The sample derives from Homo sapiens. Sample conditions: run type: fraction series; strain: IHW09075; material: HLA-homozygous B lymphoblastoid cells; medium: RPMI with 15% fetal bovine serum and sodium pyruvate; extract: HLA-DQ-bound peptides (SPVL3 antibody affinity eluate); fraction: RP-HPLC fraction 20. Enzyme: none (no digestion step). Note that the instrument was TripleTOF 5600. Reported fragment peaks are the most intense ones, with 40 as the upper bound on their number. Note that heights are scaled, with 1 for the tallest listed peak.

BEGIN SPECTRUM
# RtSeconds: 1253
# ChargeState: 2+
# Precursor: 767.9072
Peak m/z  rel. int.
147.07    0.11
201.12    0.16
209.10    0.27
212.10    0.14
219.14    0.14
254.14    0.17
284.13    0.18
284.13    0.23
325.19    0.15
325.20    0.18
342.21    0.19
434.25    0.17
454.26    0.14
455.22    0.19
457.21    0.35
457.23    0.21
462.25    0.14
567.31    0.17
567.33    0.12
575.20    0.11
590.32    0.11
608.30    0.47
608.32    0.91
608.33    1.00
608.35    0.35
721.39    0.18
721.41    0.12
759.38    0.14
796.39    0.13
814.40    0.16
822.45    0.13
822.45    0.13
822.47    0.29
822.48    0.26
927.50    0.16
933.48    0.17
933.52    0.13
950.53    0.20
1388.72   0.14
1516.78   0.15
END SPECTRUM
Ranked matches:
* LDLDQQTLPGVAHQ: confident, 99%
Calculated mass: 1533.7787 Da; Error: +13.8 ppm; Matched intensity: 41%; Bonds covered: 9 of 13; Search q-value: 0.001; Protein: Anion exchange protein 2 (SLC4A2, P04920); Observed mass: 1533.800 Da
Peak annotations:
147.07,y1+ +Q
284.13,y2+ +H
454.26,y4+ +VA
608.32,y6+ +PG
721.39,y7+ +L
822.45,y8+ +T
950.53,y9+ +Q
342.21,b3+ +LDL
457.23,b4+ +D
814.40,b7+ +QQT
927.50,b8+ +L
1388.72,b13+
933.48,y9-NH3+
796.39,b7-H2O+
201.12,a2+
759.38,parent-NH3++
325.19,internal PGVA
462.25,internal PGVAH